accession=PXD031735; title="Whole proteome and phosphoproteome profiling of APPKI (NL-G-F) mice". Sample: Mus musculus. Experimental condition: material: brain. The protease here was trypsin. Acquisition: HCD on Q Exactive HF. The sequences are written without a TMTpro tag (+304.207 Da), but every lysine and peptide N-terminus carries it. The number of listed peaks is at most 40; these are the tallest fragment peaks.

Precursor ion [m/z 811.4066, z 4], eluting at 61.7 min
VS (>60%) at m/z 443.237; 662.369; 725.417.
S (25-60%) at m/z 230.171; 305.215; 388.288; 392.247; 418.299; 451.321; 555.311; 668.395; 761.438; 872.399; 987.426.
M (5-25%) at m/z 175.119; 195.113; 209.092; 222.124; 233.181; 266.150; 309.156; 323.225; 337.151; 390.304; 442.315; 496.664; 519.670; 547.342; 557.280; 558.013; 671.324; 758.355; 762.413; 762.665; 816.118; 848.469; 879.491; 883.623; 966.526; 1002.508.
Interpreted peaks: 305.215: tag ion | 390.304: a1 | 418.299: b1 | 442.315: y2^2 | 451.321: y1 | 496.664: y5^3 | 547.342: b2 | 662.369: b3 | 761.438: b4 | 883.623: y2 | 1002.508: b7-H3PO4
Proposed peptide: IEDVGS[+79.9663]DEEDDS[+79.9663]GKDKK
How sure: very strong
Other candidates: none
Chemical formula: C106[13C]28H222N24[15N]8O54P2
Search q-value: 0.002
Observed mass: 3241.597 Da
Stretches of unproven order: G5-S12, G13-D15